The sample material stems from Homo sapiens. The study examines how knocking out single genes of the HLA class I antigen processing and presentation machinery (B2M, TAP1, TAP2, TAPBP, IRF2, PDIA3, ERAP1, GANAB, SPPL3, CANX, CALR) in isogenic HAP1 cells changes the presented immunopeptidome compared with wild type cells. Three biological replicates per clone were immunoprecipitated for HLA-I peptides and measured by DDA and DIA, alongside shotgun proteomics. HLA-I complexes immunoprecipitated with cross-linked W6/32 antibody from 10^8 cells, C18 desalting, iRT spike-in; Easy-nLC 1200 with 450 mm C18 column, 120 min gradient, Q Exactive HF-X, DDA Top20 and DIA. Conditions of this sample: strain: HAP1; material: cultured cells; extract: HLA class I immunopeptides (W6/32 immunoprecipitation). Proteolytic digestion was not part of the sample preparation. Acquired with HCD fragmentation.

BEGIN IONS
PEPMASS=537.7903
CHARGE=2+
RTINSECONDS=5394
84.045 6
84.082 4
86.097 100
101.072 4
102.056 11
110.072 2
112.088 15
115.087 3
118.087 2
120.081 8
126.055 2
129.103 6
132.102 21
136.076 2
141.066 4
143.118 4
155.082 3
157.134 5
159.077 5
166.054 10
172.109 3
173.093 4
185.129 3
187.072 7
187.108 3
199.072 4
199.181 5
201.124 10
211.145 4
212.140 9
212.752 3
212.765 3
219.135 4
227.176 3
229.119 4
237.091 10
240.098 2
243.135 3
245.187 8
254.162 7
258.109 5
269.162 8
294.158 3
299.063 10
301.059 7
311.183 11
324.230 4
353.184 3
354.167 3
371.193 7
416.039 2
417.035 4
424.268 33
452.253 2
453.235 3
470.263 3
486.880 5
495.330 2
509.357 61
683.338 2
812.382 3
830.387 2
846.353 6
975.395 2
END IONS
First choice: QELVSGSELL (almost certain)
Mods: none | Share of listed intensity explained: 37% | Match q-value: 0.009 | Protein: Paired amphipathic helix protein Sin3b (SIN3B, O75182) | Taxon: Homo sapiens | Precursor neutral mass: 1073.566 Da | Order not fixed by the main ion series: Q1-E2, S5-E8
Fragment assignments: 132.102 = y1 | 245.187 = y2 | 258.109 = b2 | 371.193 = b3 | 470.263 = b4 | 830.387 = b8 | 227.176 = y2-H2O | 240.098 = b2-H2O | 353.184 = b3-H2O | 354.167 = b3-NH3 | 452.253 = b4-H2O | 453.235 = b4-NH3 | 683.338 = b7-H2O | 812.382 = b8-H2O | 101.072 = a1 | 84.045 = imm E-H2O | 86.097 = imm L/I | 102.056 = imm E